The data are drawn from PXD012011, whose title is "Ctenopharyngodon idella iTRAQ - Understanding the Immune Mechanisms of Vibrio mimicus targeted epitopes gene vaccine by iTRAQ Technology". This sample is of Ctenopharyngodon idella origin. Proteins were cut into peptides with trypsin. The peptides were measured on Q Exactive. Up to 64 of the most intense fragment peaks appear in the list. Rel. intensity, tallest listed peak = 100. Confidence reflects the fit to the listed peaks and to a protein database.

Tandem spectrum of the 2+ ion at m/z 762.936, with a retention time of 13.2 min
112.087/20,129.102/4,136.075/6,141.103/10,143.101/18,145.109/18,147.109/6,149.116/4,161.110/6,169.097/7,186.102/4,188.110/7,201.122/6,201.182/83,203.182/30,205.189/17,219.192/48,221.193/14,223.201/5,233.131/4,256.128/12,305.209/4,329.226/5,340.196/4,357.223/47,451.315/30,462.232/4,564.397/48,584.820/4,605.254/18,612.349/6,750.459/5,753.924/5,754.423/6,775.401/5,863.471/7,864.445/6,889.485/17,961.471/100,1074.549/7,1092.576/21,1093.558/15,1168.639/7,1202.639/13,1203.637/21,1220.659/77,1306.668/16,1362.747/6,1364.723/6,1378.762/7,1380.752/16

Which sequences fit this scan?
LSRPASYADIK[iTRAQ8plex], probability 0.99

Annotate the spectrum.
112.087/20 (Imm-R-NH3),129.102/4 (unassigned),136.075/6 (Imm-Y),141.103/10 (unassigned),143.101/18 (unassigned),145.109/18 (unassigned),147.109/6 (unassigned),149.116/4 (unassigned),161.110/6 (unassigned),169.097/7 (unassigned),186.102/4 (unassigned),188.110/7 (unassigned),201.122/6 (b2),201.182/83 (unassigned),203.182/30 (unassigned),205.189/17 (unassigned),219.192/48 (unassigned),221.193/14 (unassigned),223.201/5 (unassigned),233.131/4 (unassigned),256.128/12 (internal PAS),305.209/4 (intact tag),329.226/5 (a3),340.196/4 (b3-NH3),357.223/47 (b3),451.315/30 (y1),462.232/4 (unassigned),564.397/48 (y2),584.820/4 (y8 2+),605.254/18 (internal PASYAD),612.349/6 (b6),750.459/5 (y4),753.924/5 (precursor-H2O 2+),754.423/6 (precursor-NH3 2+),775.401/5 (b7),863.471/7 (unassigned),864.445/6 (unassigned),889.485/17 (unassigned),961.471/100 (b9),1074.549/7 (b10),1092.576/21 (unassigned),1093.558/15 (unassigned),1168.639/7 (y8),1202.639/13 (unassigned),1203.637/21 (unassigned),1220.659/77 (unassigned),1306.668/16 (unassigned),1362.747/6 (unassigned),1364.723/6 (unassigned),1378.762/7 (unassigned),1380.752/16 (unassigned)

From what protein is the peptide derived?
glyceraldehyde-3-phosphate dehydrogenase (phosphorylating) (GAPDH, F8QMS9), residues 217 to 227; the same sequence is also encoded elsewhere (other genes: 1).

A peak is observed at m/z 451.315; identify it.
m/z 451.315 is identified as y1, representing the last residue (K), charge 1+.